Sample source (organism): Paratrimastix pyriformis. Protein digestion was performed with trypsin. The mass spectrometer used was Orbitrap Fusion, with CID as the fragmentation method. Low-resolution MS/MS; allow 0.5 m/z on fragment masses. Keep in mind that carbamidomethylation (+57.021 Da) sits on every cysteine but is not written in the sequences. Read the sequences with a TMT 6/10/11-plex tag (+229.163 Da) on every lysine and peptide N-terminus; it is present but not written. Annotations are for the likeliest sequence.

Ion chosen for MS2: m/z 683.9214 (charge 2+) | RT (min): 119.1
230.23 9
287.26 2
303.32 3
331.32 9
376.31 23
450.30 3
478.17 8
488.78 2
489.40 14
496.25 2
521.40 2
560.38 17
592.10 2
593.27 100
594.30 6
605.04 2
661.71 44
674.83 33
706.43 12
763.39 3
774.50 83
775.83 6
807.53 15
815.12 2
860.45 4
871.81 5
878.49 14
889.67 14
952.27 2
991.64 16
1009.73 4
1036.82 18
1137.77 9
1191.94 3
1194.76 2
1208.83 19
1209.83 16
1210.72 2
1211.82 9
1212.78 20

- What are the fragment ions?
  376.31 -> y1+ | 489.40 -> y2+ | 560.38 -> y3+ | 661.71 -> y4+ | 774.50 -> y5+ | 889.67 -> y6+ | 1036.82 -> y7+ | 331.32 -> b1+ | 478.17 -> b2+ | 593.27 -> b3+ | 706.43 -> b4+ | 807.53 -> b5+ | 878.49 -> b6+ | 991.64 -> b7+ | 860.45 -> b6-H2O+ | 303.32 -> a1+ | 450.30 -> a2+ | 674.83 -> parent-H2O++ | 594.30 -> b3+ isotope

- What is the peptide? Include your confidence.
    TFDLTALK	99%

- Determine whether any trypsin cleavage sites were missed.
  There are none.

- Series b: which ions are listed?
  b1, b2, b3, b4, b5, b6 and b7.

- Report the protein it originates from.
  Autophagy-related protein 27 (PAPYR_4120, A0ABQ8UKJ7), residues 28 to 35.